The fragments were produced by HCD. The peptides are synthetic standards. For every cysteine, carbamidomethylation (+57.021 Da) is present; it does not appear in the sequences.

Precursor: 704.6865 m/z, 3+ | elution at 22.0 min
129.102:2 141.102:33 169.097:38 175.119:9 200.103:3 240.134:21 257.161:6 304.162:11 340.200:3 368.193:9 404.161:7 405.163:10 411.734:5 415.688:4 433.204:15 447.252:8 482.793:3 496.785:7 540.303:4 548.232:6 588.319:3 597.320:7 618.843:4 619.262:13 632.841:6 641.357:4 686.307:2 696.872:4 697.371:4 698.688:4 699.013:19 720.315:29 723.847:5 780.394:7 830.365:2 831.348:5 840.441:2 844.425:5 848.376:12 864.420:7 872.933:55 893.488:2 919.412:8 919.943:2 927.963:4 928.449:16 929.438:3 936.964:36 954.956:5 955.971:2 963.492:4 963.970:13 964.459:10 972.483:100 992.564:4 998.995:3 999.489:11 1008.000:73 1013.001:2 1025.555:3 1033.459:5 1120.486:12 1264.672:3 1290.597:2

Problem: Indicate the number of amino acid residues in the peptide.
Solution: 20 residues long.

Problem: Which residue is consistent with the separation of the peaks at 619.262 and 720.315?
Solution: Observed difference: 101.053. Matching residue: threonine (T). Residue mass: 101.048.

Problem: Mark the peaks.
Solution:
m/z 972.483: y18^2
m/z 1008.000: y19^2
m/z 872.933: y16^2
m/z 169.097: b2
m/z 936.964: y17^2
m/z 141.102: a2
m/z 720.315: y6
m/z 240.134: b3
m/z 699.013: p-NH3^3
m/z 928.449: y17-NH3^2
m/z 433.204: y3
m/z 619.262: y5
m/z 963.970: y18-NH3^2
m/z 848.376: y7
m/z 1120.486: y10
m/z 999.489: y19-NH3^2
m/z 304.162: y2
m/z 368.193: b4
m/z 175.119: y1
m/z 919.412: y8
m/z 447.252: b9^2
m/z 597.320: b12^2
m/z 496.785: b10^2
m/z 864.420: y16-NH3^2
m/z 780.394: y14^2
m/z 548.232: y4
m/z 632.841: b13^2
m/z 831.348: y7-NH3
m/z 1033.459: y9
m/z 411.734: b8^2
m/z 723.847: y13^2
m/z 844.425: y15^2
m/z 992.564: b10
m/z 697.371: b14^2 isotope
m/z 540.303: b11^2
m/z 698.688: p-H2O^3
m/z 415.688: y7-H2O^2
m/z 927.963: y17-H2O^2
m/z 696.872: b14^2
m/z 998.995: y19-H2O^2
m/z 200.103: internal-AQ
m/z 340.200: a4
m/z 1264.672: b13
m/z 588.319: b12-H2O^2
m/z 1290.597: y12
m/z 830.365: y7-H2O
m/z 893.488: b9

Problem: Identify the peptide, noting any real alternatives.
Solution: PAAQGQLRAVSNAQTADEER
Match probability: 99%
Alternatives: -

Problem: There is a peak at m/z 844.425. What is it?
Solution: m/z 844.425 is y15^2: the last 15 residues (QLRAVSNAQTADEER), charge 2+.

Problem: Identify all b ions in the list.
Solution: b2, b3, b4, b8, b9, b10, b11, b12, b13 and b14.

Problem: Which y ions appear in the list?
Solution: y1, y2, y3, y4, y5, y6, y7, y8, y9, y10, y12, y13, y14, y15, y16, y17, y18 and y19.

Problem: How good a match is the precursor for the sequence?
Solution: Theoretical m/z = 704.6858, thus error = +1.0 ppm.